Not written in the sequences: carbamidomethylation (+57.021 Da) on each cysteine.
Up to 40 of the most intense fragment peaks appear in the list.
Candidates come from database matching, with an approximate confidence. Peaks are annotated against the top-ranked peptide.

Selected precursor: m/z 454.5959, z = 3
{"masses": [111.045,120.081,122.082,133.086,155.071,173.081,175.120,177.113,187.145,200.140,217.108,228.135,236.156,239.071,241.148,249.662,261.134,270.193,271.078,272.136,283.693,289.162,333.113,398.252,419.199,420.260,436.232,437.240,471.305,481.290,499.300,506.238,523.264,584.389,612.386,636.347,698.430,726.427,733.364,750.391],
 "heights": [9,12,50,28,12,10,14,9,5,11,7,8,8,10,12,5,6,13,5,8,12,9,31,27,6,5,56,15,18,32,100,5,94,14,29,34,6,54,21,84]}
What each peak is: imm(F) (120.081); y1 (175.120); IN-28 internal (200.140); IN internal (228.135); b4-18(2+) (241.148); b2 (270.193); y2-17 (272.136); y2 (289.162); b3 (398.252); b7(2+) (420.260); y3 (436.232); a4 (471.305); b4-18 (481.290); b4 (499.300); y4-17 (506.238); y4 (523.264); a5 (584.389); b5 (612.386); y5 (636.347); a6 (698.430); b6 (726.427); y6-17 (733.364); y6 (750.391)
Candidates, best first:
#1 RLQTINLSFNR 99%
Chemical formula: C59H100N20O17 | Theoretical neutral mass: 1360.7575 Da | Bonds covered: 9 of 10 | Protein match: Leucine-rich repeat-containing protein 40 (LRRC40, Q9H9A6) | Location: 496-506 | Protein's organism: Homo sapiens | Neutral mass: 1360.766 Da

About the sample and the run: Sample: Homo sapiens. The fragmentation method was HCD.